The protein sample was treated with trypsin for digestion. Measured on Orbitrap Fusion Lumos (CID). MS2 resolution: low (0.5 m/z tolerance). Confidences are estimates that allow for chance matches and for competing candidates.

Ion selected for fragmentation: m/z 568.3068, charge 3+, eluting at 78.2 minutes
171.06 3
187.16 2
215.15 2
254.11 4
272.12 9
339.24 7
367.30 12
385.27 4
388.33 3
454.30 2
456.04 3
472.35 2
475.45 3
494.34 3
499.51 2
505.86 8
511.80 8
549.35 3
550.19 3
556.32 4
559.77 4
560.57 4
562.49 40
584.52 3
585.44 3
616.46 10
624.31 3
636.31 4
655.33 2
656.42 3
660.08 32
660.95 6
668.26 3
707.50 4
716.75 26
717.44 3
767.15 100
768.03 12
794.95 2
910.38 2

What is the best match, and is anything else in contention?
GITISIAHIEYQTEK (confidence 0.99)

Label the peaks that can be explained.
171.06: b2; 254.11: b3-H2O; 272.12: b3; 385.27: b4; 472.35: b5; 505.86: y13-H2O^3 or y13-NH3^3; 511.80: y13^3; 559.77: y9^2; 562.49: prec-H2O^3; 585.44: b6; 616.46: y10^2; 656.42: b7; 660.08: y11^2; 668.26: y5; 716.75: y12^2; 767.15: y13^2; 910.38: y7

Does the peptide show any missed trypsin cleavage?
None.

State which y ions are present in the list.
y5, y7, y9, y10, y11, y12 and y13.

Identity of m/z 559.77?
The peak at m/z 559.77 is y9^2: the last 9 residues (AHIEYQTEK), charge 2+.

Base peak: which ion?
m/z 767.15 is identified as y13^2, representing the last 13 residues (TISIAHIEYQTEK), charge 2+.